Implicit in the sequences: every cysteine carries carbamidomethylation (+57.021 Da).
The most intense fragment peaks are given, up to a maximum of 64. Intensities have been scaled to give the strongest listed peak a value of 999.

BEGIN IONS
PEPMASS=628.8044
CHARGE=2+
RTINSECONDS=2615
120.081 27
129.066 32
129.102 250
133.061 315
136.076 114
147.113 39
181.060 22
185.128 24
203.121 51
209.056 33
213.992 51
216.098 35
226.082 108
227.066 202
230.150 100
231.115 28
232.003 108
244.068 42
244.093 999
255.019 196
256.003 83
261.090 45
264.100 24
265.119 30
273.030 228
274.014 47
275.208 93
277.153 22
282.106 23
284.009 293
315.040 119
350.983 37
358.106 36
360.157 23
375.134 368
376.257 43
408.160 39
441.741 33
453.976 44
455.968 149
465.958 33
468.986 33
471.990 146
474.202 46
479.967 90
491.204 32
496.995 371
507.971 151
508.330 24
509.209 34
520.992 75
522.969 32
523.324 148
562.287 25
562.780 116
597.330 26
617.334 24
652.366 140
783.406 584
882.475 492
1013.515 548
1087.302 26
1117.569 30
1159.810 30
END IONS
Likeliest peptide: DQMVMEFTKK [secure]
Chemical formula: C54H89N13O17S2; Theoretical neutral mass: 1255.5941 Da; Error: +0.1 ppm; Share of listed intensity explained: 60%; Bond coverage: 8 of 9; Source protein: Cilia- and flagella-associated protein 45 (CFAP45, Q9UL16); Location: 337-346
Marked peaks: 120.081: imm(F); 129.102: y1-H2O; 147.113: y1; 203.121: MV-CO internal; 216.098: a2; 226.082: b2-H2O; 227.066: b2-NH3; 230.150: TK internal; 231.115: MV internal; 244.093: b2; 261.090: ME internal; 275.208: y2; 358.106: b3-NH3; 360.157: VME internal; 375.134: b3; 376.257: y3; 408.160: MEF internal; 441.741: y7++; 474.202: b4; 509.209: MEFT internal; 523.324: y4; 562.287: y9-H2O++; 562.780: y9-NH3++; 652.366: y5; 783.406: y6; 882.475: y7; 1013.515: y8

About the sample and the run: In terms of species, the sample is from Homo sapiens. Which fragmentation method? HCD.